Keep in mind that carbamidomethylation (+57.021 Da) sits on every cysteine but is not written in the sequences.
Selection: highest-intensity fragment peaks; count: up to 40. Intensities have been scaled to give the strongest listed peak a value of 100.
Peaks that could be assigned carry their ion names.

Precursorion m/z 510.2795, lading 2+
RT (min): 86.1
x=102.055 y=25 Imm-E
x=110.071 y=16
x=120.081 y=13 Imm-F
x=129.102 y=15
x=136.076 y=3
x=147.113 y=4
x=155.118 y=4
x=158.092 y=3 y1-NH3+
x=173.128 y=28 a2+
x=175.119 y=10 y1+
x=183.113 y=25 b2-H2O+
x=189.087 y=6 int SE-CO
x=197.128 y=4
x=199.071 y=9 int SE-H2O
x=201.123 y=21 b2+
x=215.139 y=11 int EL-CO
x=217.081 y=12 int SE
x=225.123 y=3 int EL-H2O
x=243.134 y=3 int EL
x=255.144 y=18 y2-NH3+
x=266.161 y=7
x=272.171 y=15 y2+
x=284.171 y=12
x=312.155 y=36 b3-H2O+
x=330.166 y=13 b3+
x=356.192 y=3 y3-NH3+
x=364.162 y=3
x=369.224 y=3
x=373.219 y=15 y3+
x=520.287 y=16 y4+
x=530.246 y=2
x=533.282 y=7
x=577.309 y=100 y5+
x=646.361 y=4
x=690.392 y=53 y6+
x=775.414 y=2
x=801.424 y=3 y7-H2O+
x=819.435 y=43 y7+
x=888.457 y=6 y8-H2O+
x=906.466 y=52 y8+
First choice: LSELGFTPR (99%)
Modifications: none
Formula: C46H74N12O14
Precursor error: -0.3 ppm
Intensity explained: 86%
Bonds covered: 8 of 8
Neutral mass: 1018.544 Da

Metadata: Digestion enzyme: trypsin. The instrument in this experiment was Q Exactive.